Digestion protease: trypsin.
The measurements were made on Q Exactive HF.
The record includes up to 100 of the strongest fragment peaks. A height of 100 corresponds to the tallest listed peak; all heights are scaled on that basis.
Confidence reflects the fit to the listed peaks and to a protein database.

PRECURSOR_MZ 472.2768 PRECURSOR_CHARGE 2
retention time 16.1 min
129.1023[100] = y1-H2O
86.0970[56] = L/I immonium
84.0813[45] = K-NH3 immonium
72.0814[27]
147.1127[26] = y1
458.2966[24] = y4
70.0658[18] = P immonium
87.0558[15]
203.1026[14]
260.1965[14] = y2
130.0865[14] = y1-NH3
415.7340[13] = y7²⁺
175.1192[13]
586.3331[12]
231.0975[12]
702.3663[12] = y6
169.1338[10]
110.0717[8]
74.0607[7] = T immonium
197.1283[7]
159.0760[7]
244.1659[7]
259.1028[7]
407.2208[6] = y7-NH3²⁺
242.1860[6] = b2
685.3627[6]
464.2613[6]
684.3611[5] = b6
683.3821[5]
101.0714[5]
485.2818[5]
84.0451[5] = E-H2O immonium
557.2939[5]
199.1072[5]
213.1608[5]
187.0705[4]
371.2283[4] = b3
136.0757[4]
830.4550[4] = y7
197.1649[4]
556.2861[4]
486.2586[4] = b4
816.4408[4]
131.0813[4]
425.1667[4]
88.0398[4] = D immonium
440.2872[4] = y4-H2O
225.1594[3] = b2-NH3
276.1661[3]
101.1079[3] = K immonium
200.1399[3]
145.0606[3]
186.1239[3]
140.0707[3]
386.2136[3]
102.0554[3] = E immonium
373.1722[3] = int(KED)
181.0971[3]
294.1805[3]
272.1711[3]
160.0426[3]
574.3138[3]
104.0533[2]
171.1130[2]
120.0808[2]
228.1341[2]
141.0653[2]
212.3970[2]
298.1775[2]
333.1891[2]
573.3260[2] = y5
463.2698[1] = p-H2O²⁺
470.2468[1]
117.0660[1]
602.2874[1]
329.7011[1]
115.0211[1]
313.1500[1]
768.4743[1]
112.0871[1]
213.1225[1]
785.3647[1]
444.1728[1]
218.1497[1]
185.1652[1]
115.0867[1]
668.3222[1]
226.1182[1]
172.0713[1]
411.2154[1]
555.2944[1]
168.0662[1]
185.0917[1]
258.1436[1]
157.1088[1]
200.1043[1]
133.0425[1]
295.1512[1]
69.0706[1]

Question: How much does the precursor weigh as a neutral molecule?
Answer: Taking the proton mass 1.00728 off the m/z and then multiplying by 2 gives 942.539 Da.

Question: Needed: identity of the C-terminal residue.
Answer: Lysine, i.e. K.

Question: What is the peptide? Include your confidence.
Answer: IKEDPTIK 98%